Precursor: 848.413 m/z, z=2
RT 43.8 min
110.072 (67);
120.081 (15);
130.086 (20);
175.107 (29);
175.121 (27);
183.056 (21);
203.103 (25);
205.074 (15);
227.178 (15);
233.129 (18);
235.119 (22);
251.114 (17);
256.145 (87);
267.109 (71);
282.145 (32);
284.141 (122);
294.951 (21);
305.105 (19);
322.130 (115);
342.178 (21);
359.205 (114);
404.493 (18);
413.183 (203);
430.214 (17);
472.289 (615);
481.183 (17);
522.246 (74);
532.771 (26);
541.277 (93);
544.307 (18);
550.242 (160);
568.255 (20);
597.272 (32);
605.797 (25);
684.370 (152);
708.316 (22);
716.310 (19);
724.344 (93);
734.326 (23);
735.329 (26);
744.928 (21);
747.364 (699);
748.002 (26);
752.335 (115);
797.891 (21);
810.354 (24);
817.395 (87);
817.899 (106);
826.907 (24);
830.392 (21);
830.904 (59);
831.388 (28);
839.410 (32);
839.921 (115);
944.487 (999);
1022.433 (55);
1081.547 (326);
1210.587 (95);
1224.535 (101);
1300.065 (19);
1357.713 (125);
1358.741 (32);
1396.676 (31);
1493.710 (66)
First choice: TTPWEHPYPDLPSR 99%
Mods: none
Monoisotopic mass: 1694.8053 Da
Measured neutral mass: 1694.811 Da
Stretches of unproven order: P7-Y8, P9-D10, P12-S13
Peak assignments: 110.072 Imm-H | 175.107 a2 | 175.121 y1 | 203.103 b2 | 235.119 HP internal | 256.145 PW-CO internal | 267.109 EH internal | 282.145 b3-H2O | 284.141 PW internal | 342.178 y3-NH3 | 359.205 y3 | 413.183 PWE internal | 472.289 y4 | 541.277 y9++ | 550.242 PWEH internal | 597.272 b5-H2O | 605.797 y10++ | 684.370 y6 | 724.344 a6 | 734.326 b6-H2O | 747.364 y12++ | 752.335 b6 | 797.891 y13++ | 810.354 PWEHPY internal | 831.388 b7-H2O | 839.410 precursor-H2O++ | 944.487 y8 | 1081.547 y9 | 1210.587 y10 | 1224.535 b10 | 1396.676 y11 | 1493.710 y12

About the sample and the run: The sample derives from Homo sapiens. How were the ions fragmented? By HCD.